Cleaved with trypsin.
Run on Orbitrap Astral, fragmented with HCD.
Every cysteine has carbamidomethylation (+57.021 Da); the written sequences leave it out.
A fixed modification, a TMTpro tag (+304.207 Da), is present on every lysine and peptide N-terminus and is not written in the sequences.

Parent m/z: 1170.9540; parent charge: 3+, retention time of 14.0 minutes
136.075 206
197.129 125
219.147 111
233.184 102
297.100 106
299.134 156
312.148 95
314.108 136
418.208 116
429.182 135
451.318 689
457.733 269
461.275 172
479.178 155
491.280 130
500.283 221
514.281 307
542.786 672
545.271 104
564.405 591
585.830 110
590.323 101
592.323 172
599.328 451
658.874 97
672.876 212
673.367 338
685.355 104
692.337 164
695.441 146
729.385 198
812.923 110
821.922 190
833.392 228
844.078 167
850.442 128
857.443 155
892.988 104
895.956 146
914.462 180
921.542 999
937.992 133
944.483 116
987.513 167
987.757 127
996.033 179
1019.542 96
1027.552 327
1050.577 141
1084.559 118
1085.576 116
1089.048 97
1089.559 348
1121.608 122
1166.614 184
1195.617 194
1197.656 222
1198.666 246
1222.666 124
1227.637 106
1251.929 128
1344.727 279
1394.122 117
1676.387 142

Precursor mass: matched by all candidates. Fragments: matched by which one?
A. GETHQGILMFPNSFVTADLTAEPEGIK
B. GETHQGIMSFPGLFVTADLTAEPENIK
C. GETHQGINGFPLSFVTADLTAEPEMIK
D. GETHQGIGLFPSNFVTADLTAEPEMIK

Final answer: D, GETHQGIGLFPSNFVTADLTAEPEMIK. Compare the matched b and y ions: 10 for A, 10 for B, 18 for C and 24 for D.

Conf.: very high
Marked peaks:
y5+ 921.54
y1+ 451.32
b8++ 542.79
y2+ 564.41
b9++ 599.33
b7+ 1027.55
b7++ 514.28
b10+ 1344.73
b6++ 457.73
b9+ 13C 1198.67
b9+ 1197.66
b10++ 672.88
b4+ 729.39
b20++ 1195.62
b13++ 821.92
b6+ 914.46
b3+ 592.32
y5++ 461.28
internal-PSN 299.13
b5+ 857.44
y3+ 695.44
y6+ 1050.58
b2+ 491.28
y8+ 1222.67
y7+ 1121.61
b8+ 1084.56
b13-H2O++ 812.92
internal-PSNFV 545.27
b9-H2O++ 590.32